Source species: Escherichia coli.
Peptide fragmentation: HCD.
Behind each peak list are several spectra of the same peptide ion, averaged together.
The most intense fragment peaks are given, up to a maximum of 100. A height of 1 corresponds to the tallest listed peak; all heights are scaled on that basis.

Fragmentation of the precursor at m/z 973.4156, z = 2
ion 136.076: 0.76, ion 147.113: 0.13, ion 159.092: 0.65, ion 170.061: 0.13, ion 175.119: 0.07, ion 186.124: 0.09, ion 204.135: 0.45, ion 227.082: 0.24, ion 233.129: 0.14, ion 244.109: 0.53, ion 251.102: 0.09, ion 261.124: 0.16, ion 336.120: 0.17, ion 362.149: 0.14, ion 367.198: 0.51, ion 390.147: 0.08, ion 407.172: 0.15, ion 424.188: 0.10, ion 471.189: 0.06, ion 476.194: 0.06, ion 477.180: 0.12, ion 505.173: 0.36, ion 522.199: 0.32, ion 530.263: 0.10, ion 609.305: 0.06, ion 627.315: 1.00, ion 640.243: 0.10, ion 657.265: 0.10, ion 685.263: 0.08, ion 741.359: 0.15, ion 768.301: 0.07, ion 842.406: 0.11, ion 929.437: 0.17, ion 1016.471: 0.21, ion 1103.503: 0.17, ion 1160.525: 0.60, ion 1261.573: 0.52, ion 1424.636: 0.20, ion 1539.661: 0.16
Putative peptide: WGYDYTGSSSTNPYYGK
Certainty: 99%
Modified residues: none
Formula: C89H116N20O30
Theoretical neutral mass: 1944.8166 Da
Share of listed intensity explained: 84%
Bonds covered: 15 of 16
Residues the ladder does not order: W1-G2
Identified fragments:
136.076 → immonium Y
147.113 → y1
159.092 → immonium W
186.124 → y2-H2O
204.135 → y2
233.129 → PY-CO internal
244.109 → b2
261.124 → PY internal
336.120 → GYD internal
367.198 → y3
407.172 → b3
424.188 → PYY internal
522.199 → b4
530.263 → y4
627.315 → y5
657.265 → a5
685.263 → b5
741.359 → y6
768.301 → b6-H2O
842.406 → y7
929.437 → y8
1016.471 → y9
1103.503 → y10
1160.525 → y11
1261.573 → y12
1424.636 → y13
1539.661 → y14